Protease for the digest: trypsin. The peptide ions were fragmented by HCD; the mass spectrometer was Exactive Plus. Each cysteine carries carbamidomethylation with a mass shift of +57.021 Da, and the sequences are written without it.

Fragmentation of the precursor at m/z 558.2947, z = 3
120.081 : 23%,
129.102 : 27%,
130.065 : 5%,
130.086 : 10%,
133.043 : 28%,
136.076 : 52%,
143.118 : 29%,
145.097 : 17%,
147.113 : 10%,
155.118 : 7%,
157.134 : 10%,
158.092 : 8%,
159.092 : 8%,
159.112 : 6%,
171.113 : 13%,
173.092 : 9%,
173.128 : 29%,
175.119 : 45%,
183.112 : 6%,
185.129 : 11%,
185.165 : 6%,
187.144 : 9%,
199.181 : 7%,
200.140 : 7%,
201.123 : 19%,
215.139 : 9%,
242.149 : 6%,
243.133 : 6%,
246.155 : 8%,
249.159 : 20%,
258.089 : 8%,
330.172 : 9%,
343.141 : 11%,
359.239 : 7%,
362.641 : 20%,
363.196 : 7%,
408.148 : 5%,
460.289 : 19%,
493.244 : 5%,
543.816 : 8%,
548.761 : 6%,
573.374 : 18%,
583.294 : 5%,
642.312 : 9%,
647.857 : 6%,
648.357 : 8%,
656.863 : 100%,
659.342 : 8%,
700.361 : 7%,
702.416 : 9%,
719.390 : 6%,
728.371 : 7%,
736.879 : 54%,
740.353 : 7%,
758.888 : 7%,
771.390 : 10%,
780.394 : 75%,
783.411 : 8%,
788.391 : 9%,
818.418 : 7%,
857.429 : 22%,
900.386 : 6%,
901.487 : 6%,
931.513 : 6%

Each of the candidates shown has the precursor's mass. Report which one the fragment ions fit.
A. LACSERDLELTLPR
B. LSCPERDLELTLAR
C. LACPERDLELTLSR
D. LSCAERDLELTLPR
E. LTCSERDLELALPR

B, which is LSCPERDLELTLAR. Tally of matched b and y ions: 3 for A, 11 for B, 3 for C, 5 for D and 3 for E.

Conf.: high, 99%
Identified fragments:
imm C(cam) 133.04
int LA-CO 157.13
y1-NH3 158.09
a2 173.13
y1 175.12
b2-H2O 183.11
int LA 185.13
int LT-CO 187.14
b2 201.12
int LT 215.14
int LE 243.13
y2 246.16
int CP 258.09
b3-H2O 343.14
y3 359.24
y4 460.29
y9++ 543.82
y5 573.37
y11-H2O++ 647.86
y11-NH3++ 648.36
y11++ 656.86
y6 702.42
y12-NH3++ 728.37
y12++ 736.88
int PERDLE 740.35
y13-H2O++ 771.39
y13++ 780.39